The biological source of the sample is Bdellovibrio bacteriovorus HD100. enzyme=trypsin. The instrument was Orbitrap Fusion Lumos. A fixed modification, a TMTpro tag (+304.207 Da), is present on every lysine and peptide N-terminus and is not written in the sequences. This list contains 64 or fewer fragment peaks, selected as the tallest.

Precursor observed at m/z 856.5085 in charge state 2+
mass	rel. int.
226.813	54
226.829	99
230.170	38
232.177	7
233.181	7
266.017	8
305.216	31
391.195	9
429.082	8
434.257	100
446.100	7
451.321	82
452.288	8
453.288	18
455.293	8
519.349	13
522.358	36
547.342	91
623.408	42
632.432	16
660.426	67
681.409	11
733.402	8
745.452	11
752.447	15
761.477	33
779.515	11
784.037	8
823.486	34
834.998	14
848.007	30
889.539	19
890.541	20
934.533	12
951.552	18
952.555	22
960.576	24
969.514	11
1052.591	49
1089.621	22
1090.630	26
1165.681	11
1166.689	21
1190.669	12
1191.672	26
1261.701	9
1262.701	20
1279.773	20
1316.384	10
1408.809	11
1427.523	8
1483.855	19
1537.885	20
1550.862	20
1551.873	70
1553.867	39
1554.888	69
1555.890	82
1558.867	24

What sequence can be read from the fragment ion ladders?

A precursor at m/z 856.5085 with charge 2+ means a neutral mass of 1711.002 Da.

y ladder from the C-terminus, baseline water + proton = 19.018:
y1 451.321: +432.303 = K(+304.21)
y2 522.358: +71.037 = A
y3 623.408: +101.050 = T
y4 752.447: +129.039 = E
y5 823.486: +71.039 = A
y6 951.552: +128.066 = Q
y7 1052.591: +101.039 = T
y8 1165.681: +113.090 = L/I
Intact peptide (MH+) less the final y ion: 546.33 = possibly E + L/I, after taking off the terminal +304.21 (order not shown)

Reading from the N-terminal end, the b series starts at a proton (1.007):
b1 434.257: +433.250 = E with the terminal +304.21
b2 547.342: +113.085 = L/I
b3 660.426: +113.084 = L/I
b4 761.477: +101.051 = T
b5 889.539: +128.062 = Q
b6 960.576: +71.037 = A
b7 1089.621: +129.045 = E
b8 1190.669: +101.048 = T
b9 1261.701: +71.032 = A
From the final b ion to the full peptide (MH+, water subtracted): 432.30 = K(+304.21)

So the match is ELITQAETAK, and its mass works out to 1711.001 Da. Telling L from I takes more than these masses.

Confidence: high, 99%
What each peak is:
- 451.321: y1 +K
- 522.358: y2 +A
- 623.408: y3 +T
- 752.447: y4 +E
- 823.486: y5 +A
- 951.552: y6 +Q
- 1052.591: y7 +T
- 1165.681: y8 +I
- 434.257: b1 +E
- 547.342: b2 +L
- 660.426: b3 +I
- 761.477: b4 +T
- 889.539: b5 +Q
- 960.576: b6 +A
- 1089.621: b7 +E
- 1190.669: b8 +T
- 1261.701: b9 +A
- 934.533: y6-NH3
- 519.349: a2
- 632.432: a3
- 848.007: p-NH3 2+
- 305.216: tag ion
- 890.541: b5 13C
- 1090.630: b7 13C